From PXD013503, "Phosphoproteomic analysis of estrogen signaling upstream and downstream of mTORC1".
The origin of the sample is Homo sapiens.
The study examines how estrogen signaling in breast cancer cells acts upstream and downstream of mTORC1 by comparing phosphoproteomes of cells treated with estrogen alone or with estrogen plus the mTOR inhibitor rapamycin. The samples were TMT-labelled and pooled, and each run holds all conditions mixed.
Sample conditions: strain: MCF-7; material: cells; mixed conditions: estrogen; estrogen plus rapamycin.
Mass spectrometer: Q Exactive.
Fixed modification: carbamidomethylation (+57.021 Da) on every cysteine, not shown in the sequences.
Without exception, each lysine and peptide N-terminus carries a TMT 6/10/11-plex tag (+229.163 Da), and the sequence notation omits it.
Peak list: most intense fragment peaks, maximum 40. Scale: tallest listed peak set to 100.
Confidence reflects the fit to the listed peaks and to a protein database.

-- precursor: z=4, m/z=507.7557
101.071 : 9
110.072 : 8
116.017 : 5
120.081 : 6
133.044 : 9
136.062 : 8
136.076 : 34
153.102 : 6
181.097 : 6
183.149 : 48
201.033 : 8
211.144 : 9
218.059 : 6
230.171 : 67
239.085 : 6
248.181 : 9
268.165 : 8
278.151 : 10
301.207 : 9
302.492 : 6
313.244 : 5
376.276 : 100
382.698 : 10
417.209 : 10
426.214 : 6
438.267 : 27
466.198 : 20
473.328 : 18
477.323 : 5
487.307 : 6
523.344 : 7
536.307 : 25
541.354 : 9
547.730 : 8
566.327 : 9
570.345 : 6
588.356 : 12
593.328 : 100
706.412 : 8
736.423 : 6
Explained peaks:
| m/z | ion |
|---|---|
| 376.276 | y1 |
| 536.307 | y2 |
| 593.328 | y3 |
| 706.412 | y4 |
| 301.207 | b1 |
| 438.267 | b2 |
| 566.327 | b3 |
| 382.698 | b5-H3PO4²⁺ |
| 426.214 | b6-H3PO4²⁺ |
| 466.198 | b6-H2O²⁺ |
| 547.730 | b7-H2O²⁺ |
| 183.149 | internal LP-CO |
| 211.144 | internal LP |
| 218.059 | internal GC |
| 268.165 | internal PIG |
| 101.071 | imm Q |
| 110.072 | imm H |
| 133.044 | imm C(cam) |
| 136.076 | imm Y |
| 230.171 | cleaved tag |
Interpretation: AHQS[Phospho]ESYLPIGCK
How sure: more likely than not, 80%
Runners-up: AHQSES[Phospho]YLPIGCK (less likely, 15%)
From protein: Breast cancer anti-estrogen resistance protein 3 (BCAR3, O75815)
Organism: Homo sapiens
Precursor neutral mass: 2026.994 Da